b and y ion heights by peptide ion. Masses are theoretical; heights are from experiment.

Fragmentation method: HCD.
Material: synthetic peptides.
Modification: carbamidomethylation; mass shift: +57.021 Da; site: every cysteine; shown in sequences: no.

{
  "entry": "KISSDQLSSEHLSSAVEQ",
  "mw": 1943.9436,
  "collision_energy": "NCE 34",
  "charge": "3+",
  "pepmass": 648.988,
  "mzs": [147.076, 242.186, 276.119, 531.277, 606.796, 663.338, 706.854, 733.373, 750.370, 785.889, 835.423, 899.945, 1075.527, 1212.585],
  "intensities": [100, 10, 7, 5, 29, 16, 14, 5, 12, 13, 8, 4, 8, 3],
  "ann": ["y_1", "b_2", "y_2", "b_5", "b_11++", "b_12++", "b_13++", "y_7", "b_14++", "b_15++", "b_16++", "b_17++", "b_10", "b_11"]
}

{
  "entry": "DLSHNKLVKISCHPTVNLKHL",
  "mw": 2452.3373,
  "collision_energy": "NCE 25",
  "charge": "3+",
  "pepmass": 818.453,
  "mzs": [269.161, 766.904, 921.552, 1029.052, 1093.099],
  "intensities": [100, 57, 29, 29, 100],
  "ann": ["y_2", "b_13++", "y_8", "b_18++", "b_19++"]
}

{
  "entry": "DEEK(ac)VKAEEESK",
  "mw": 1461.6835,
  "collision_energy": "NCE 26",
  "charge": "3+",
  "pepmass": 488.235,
  "mzs": [147.113, 234.145, 245.077, 363.187, 374.119, 410.706, 460.240, 492.230, 544.225, 545.293, 609.814, 621.273, 643.293, 674.336, 692.310, 820.405, 919.473],
  "intensities": [7, 12, 21, 3, 1, 10, 13, 5, 4, 31, 100, 4, 3, 8, 15, 4, 5],
  "ann": ["y_1", "y_2", "b_2", "y_3", "b_3", "y_7++", "y_8++", "y_4", "b_4", "y_9++", "y_10++", "y_5", "b_5", "y_11++", "y_6", "y_7", "y_8"]
}

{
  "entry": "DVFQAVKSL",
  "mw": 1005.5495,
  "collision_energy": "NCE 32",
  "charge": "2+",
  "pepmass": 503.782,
  "mzs": [132.102, 215.103, 219.134, 323.200, 347.229, 362.171, 396.734, 446.297, 490.230, 517.334, 561.267, 645.393, 660.335, 792.461, 875.462],
  "intensities": [17, 76, 26, 7, 100, 10, 19, 26, 12, 79, 29, 26, 7, 43, 7],
  "ann": ["y_1", "b_2", "y_2", "y_6++", "y_3", "b_3", "y_7++", "y_4", "b_4", "y_5", "b_5", "y_6", "b_6", "y_7", "b_8"]
}

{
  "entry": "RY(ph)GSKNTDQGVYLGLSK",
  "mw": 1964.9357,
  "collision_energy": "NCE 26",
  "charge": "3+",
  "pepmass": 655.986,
  "mzs": [147.113, 234.145, 336.647, 347.229, 393.668, 404.250, 444.192, 501.706, 517.334, 544.192, 565.735, 594.246, 643.780, 647.836, 672.286, 680.398, 725.312, 779.466, 781.854, 810.364, 836.488, 866.906, 910.422, 964.546, 1002.404, 1079.573, 1180.621],
  "intensities": [16, 28, 3, 4, 9, 15, 16, 100, 5, 5, 16, 11, 24, 4, 24, 27, 10, 9, 9, 30, 44, 24, 14, 35, 5, 17, 10],
  "ann": ["y_1", "y_2", "b_5++", "y_3", "b_6++", "y_4", "b_7++", "b_8++", "y_5", "b_4", "b_9++", "b_10++", "b_11++", "y_12++", "b_5", "y_6", "b_12++", "y_7", "b_13++", "b_14++", "y_8", "b_15++", "b_16++", "y_9", "b_8", "y_10", "y_11"]
}

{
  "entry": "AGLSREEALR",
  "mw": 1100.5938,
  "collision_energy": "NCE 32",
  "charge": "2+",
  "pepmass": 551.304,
  "mzs": [129.066, 175.119, 242.150, 288.203, 329.182, 359.240, 387.217, 407.706, 430.733, 485.283, 487.275, 488.283, 614.326, 617.325, 743.368, 814.405, 927.489],
  "intensities": [3, 100, 7, 6, 4, 32, 5, 5, 9, 12, 7, 20, 8, 28, 40, 48, 66],
  "ann": ["b_2", "y_1", "b_3", "y_2", "b_4", "y_3", "y_6++", "b_8++", "y_7++", "b_5", "y_8++", "y_4", "b_6", "y_5", "b_7", "b_8", "b_9"]
}

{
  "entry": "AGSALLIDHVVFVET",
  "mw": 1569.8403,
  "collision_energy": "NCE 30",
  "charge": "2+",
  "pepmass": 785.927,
  "mzs": [120.066, 129.066, 216.098, 249.108, 287.135, 348.177, 400.219, 439.740, 489.274, 495.245, 513.303, 538.809, 612.343, 626.387, 741.414, 878.473, 945.468, 977.541, 1058.552, 1076.610, 1171.636, 1223.678, 1284.720, 1322.747, 1451.789],
  "intensities": [22, 3, 7, 31, 15, 7, 22, 6, 13, 3, 16, 12, 7, 6, 4, 31, 1, 66, 6, 100, 4, 81, 1, 32, 3],
  "ann": ["y_1", "b_2", "b_3", "y_2", "b_4", "y_3", "b_5", "b_9++", "b_10++", "y_4", "b_6", "b_11++", "b_12++", "b_7", "b_8", "b_9", "y_8", "b_10", "y_9", "b_11", "y_10", "b_12", "y_11", "b_13", "b_14"]
}

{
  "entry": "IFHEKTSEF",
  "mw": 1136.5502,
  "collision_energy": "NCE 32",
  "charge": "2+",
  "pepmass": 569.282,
  "mzs": [166.086, 261.160, 295.129, 398.219, 422.222, 439.206, 483.209, 486.743, 512.740, 527.261, 611.304, 655.356, 740.346, 756.404, 843.436, 877.405, 972.479, 1024.473],
  "intensities": [32, 11, 2, 21, 2, 100, 1, 7, 36, 7, 17, 4, 33, 4, 2, 51, 7, 7],
  "ann": ["y_1", "b_2", "y_2", "b_3", "b_7++", "y_7++", "y_4", "b_8++", "y_8++", "b_4", "y_5", "b_5", "y_6", "b_6", "b_7", "y_7", "b_8", "y_8"]
}